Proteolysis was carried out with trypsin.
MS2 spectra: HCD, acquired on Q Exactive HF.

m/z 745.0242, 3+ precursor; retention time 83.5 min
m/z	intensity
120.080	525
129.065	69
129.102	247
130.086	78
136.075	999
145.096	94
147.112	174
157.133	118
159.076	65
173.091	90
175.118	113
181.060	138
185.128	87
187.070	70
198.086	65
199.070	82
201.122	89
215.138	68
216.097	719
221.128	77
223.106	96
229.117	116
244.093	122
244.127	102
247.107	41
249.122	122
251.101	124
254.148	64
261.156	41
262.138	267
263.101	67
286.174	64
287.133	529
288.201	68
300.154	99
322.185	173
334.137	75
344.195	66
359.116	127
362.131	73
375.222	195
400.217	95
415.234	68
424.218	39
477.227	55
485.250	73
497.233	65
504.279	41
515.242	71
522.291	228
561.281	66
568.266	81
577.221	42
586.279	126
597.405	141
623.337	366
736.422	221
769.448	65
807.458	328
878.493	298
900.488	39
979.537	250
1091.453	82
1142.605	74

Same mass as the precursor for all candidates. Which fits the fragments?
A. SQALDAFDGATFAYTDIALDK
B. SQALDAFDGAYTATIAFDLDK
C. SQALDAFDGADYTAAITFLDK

(C)
The counts of b and y ions that match are 8 for A, 8 for B and 16 for C.

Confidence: 0.99
Assignments: 136.075 is imm Y; 216.097 is b(2); 287.133 is b(3); 120.080 is imm F; 623.337 is y(5); 807.458 is y(7); 878.493 is y(8); 262.138 is y(2); 979.537 is y(9); 129.102 is y(1)-H2O; 522.291 is y(4); 736.422 is y(6); 375.222 is y(3); 147.112 is y(1); 359.116 is int DGAD; 586.279 is b(6); 249.122 is int TF; 244.093 is int DGA; 157.133 is int AL-CO; 229.117 is int LD; 244.127 is y(2)-H2O; 300.154 is int ALD; 400.217 is b(4); 145.096 is int TA-CO; 173.091 is int TA; 201.122 is int LD-CO; 185.128 is int AL; 199.070 is b(2)-NH3; 1091.453 is b(11); 568.266 is b(6)-H2O; 130.086 is y(1)-NH3; 221.128 is int TF-CO; 334.137 is int DAF; 1142.605 is y(10); 515.242 is b(5); 187.070 is int DA; 129.065 is int GA; 215.138 is int IT; 263.101 is int FD; 159.076 is int DA-CO; 497.233 is b(5)-H2O; 198.086 is b(2)-H2O; 286.174 is int AIT; 504.279 is y(4)-H2O; 261.156 is int FL